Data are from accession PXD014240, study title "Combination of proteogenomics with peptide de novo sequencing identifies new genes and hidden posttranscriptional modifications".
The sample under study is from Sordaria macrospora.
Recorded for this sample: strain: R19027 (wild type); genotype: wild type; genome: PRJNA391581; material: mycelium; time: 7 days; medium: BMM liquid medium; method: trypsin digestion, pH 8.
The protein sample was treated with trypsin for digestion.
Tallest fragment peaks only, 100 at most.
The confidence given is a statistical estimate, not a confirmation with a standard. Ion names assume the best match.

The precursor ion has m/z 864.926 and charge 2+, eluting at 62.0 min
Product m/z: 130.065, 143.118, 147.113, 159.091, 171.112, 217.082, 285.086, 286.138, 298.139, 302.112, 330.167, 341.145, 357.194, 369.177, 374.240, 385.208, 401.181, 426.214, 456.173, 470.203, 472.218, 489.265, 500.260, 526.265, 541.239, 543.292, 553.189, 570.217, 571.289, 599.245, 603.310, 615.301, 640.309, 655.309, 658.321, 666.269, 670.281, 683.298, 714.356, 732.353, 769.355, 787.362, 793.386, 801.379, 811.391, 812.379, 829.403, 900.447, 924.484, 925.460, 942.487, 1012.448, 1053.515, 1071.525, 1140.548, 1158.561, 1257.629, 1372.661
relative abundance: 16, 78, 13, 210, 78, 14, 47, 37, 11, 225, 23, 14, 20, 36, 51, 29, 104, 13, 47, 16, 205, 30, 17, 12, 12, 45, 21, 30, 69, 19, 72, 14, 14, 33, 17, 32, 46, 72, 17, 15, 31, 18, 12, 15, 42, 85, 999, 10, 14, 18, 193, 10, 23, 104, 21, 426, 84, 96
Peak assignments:
mz,ion
147.11,y(1)
374.24,y(3)
489.27,y(4)
603.31,y(5)
732.35,y(6)
829.40,y(7)
942.49,y(8)
1071.53,y(9)
1158.56,y(10)
1257.63,y(11)
1372.66,y(12)
171.11,b(2)
357.19,b(3)
472.22,b(4)
571.29,b(5)
658.32,b(6)
787.36,b(7)
900.45,b(8)
811.39,y(7)-H2O
812.38,y(7)-NH3
924.48,y(8)-H2O
925.46,y(8)-NH3
1053.52,y(9)-H2O
1140.55,y(10)-H2O
640.31,b(6)-H2O
769.36,b(7)-H2O
143.12,a(2)
543.29,a(5)
217.08,int(SE)
302.11,int(WD)
330.17,int(SEI)
341.15,int(PEN)
401.18,int(VWD)
456.17,int(PEND)
570.22,int(PENDN)
683.30,int(PENDNL)
159.09,imm. W
Interpretation: AVWDVSEIPENDNLK (confident, 99%)
Formula: C76H117N19O27; Theoretical neutral mass: 1727.8366 Da; Cleavages seen: 12 of 14; Source protein: Pyrroloquinoline quinone-dependent pyranose dehydrogenase beta-propeller domain-containing protein (SMACR_09305, A0A8S8ZWW0); Taxon: Sordaria macrospora; Observed mass: 1727.837 Da; Residues whose order the peaks leave open: A1-V2, N13-L14